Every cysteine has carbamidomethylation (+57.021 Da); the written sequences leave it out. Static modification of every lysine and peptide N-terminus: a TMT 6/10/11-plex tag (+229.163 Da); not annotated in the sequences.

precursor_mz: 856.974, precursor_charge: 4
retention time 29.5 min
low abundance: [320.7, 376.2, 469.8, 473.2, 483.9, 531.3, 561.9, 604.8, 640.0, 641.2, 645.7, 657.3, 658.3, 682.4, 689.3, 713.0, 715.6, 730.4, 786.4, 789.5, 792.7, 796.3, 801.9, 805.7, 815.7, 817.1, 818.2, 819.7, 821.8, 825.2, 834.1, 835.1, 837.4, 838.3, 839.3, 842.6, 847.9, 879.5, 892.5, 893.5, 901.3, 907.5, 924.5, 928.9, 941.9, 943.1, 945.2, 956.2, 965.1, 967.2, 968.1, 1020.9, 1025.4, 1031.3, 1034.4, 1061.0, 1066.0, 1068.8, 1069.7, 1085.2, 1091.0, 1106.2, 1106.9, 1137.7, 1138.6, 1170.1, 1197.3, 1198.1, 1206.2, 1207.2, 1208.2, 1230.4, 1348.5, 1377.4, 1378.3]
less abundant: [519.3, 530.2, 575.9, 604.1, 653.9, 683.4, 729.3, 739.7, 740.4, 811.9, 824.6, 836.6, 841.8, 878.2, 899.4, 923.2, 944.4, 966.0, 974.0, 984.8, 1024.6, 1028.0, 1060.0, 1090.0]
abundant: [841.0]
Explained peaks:
376.2,y1
473.2,y2
530.2,y3
531.3,y3 M+1
575.9,b6^2
653.9,b8^2
658.3,y4
683.4,b13^3
729.3,y5
730.4,y5 M+1
739.7,b10^2
789.5,b11^2
899.4,b18^3
924.5,y12^2
966.0,b20^3
968.1,b12^2
974.0,y13^2
984.8,b21^3
1024.6,b13^2
1060.0,y15^2
1230.4,y19^2
Putative peptide: YKSEALGVGDVKLPCEM[Oxidation]DAQGPK
ID confidence: 99%
PTMs: oxidation on M17; Chemical formula: C139[13C]16H254N32[15N]4O45S2; Theoretical neutral mass: 3423.8553 Da; Intensity explained: 30%; Backbone bonds with an ion: 12 of 22; Source protein: Testin (TES, Q9UGI8); Position in protein: 182-204

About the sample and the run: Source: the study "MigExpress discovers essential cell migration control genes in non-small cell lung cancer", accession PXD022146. The sample was sourced from Homo sapiens. Conditions of this sample: material: cultured cells (cell lysate); medium: RPMI with 10% FBS. Protease for the digest: trypsin. Fragment spectra were generated by CID and measured on Orbitrap Fusion Lumos. MS2 resolution: low (0.5 m/z tolerance).